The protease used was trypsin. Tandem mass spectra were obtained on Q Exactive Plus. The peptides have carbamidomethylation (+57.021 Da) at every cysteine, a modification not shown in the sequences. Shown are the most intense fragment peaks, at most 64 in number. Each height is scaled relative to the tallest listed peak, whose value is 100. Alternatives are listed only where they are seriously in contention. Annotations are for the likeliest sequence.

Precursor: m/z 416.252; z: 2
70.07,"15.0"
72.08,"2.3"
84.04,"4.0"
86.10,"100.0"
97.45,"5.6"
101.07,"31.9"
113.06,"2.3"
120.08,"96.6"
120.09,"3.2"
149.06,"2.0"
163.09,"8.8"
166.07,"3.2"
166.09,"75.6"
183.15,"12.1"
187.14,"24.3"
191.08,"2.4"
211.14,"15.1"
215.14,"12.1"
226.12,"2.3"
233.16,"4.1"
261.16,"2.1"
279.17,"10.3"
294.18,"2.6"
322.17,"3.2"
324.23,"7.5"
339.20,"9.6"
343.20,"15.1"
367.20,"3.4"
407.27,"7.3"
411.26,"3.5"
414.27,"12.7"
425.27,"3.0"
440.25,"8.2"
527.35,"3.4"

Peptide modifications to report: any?
No, none.

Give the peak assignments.
166.09	y1 +F
279.17	y2 +L
215.14	b2 +TL
343.20	b3 +Q
440.25	b4 +P
261.16	y2-H2O
187.14	a2
183.15	PL-CO internal
211.14	PL internal
226.12	QP internal
324.23	PLL internal
339.20	LQP internal
70.07	imm P
84.04	imm Q-NH3
86.10	imm L/I
101.07	imm Q
120.08	imm F

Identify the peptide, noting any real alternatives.
TLQPLLF
Est. probability: 95%

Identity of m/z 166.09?
That's y1 at m/z 166.09, in other words the last residue (F), charge 1+.

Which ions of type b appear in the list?
b2, b3 and b4.

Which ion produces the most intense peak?
Assignment for m/z 86.10: imm L/I, i.e. the immonium ion of leucine or isoleucine.